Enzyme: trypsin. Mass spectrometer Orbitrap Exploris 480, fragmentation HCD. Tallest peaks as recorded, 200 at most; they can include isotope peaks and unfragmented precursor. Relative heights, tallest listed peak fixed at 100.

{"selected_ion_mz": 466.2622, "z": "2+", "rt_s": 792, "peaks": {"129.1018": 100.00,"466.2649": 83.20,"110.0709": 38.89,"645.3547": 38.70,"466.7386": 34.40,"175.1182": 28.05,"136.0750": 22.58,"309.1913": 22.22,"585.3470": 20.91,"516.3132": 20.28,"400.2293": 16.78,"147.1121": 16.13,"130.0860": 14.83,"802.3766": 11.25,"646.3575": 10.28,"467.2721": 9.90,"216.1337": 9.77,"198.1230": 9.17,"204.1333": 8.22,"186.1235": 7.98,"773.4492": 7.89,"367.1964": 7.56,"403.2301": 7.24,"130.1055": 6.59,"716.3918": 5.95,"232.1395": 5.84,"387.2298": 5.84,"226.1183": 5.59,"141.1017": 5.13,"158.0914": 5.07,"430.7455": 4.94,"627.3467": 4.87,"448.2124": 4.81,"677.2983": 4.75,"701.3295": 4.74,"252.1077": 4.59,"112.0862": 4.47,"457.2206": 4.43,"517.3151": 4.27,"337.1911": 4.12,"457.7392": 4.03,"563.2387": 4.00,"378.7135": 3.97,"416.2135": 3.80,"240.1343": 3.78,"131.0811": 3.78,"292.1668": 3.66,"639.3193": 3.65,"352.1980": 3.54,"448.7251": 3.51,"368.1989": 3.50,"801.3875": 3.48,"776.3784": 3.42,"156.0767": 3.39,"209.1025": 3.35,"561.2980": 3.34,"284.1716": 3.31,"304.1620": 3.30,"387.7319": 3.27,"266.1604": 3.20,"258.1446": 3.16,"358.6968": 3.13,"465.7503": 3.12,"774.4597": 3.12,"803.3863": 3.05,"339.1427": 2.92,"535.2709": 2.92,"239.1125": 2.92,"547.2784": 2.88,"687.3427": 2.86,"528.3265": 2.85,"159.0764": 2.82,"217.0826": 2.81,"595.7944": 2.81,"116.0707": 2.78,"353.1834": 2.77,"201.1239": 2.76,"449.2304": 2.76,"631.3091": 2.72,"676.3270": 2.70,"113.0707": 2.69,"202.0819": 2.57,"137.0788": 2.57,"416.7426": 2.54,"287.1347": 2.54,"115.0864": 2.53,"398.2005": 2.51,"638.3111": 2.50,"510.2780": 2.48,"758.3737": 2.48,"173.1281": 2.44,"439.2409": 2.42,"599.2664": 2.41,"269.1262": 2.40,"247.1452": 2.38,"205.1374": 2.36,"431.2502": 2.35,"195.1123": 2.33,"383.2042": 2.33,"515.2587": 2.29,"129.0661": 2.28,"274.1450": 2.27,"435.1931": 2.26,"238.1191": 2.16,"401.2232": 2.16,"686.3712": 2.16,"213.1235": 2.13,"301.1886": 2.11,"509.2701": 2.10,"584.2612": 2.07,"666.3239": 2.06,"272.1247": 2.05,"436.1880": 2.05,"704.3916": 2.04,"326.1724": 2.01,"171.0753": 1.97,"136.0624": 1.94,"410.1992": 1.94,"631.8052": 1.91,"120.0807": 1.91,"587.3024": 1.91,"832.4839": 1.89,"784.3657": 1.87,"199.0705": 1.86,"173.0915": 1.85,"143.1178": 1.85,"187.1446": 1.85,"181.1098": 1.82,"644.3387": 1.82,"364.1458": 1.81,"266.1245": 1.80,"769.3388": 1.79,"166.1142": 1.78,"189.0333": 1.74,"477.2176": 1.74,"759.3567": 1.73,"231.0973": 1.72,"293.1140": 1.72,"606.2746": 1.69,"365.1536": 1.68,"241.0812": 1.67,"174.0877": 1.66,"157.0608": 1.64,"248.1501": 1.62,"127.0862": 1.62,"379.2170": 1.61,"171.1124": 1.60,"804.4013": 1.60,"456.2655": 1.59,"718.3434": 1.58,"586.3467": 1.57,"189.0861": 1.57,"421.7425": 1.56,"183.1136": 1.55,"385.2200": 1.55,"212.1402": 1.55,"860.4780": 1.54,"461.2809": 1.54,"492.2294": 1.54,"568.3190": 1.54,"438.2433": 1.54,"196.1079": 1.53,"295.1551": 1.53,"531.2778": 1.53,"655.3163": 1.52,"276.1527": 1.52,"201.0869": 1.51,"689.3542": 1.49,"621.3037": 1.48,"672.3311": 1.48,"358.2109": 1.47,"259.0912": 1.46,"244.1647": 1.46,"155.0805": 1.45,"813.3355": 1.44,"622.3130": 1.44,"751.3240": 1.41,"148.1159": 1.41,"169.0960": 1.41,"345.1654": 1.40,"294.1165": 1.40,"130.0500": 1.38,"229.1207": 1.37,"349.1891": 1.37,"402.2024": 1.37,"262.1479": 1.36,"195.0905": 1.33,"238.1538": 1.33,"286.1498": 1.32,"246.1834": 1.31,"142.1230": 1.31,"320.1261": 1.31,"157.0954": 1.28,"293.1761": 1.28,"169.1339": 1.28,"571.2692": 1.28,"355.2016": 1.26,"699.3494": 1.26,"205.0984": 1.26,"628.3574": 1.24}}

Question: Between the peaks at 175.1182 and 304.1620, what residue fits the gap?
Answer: A residue mass of 129.0426, that of glutamate (E), matches the observed gap of 129.0438.

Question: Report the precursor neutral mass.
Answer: The m/z less the proton mass (1.00728), all multiplied by 2, is 930.510 Da.

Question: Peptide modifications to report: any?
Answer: No, there is none to report.

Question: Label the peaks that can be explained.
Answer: y1 +R at 175.1182, y2 +E at 304.1620, y3 +V at 403.2301, y4 +L at 516.3132, y5 +E at 645.3547, y6 +K at 773.4492, y6++ at 387.2298, y7 +S at 860.4780, y7++ at 430.7455, b2 +AS at 159.0764, b4 +KE at 416.2135, y1-NH3 at 158.0914, y2-H2O at 286.1498, y2-NH3 at 287.1347, y3-H2O at 385.2200, y5-H2O at 627.3467, y6-NH3++ at 378.7135, y7-H2O++ at 421.7425, b4-H2O at 398.2005, a2 at 131.0811, prec++ at 466.2649, imm R-NH3 at 112.0862, y6-NH3++ iso1 at 379.2170, y6++ iso1 at 387.7319, y7++ iso1 at 431.2502, y4 iso1 at 517.3151, y5 iso1 at 646.3575, y6 iso1 at 774.4597

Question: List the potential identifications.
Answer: ASKELVER [99%]

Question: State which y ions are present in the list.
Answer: y1, y2, y3, y4, y5, y6 and y7.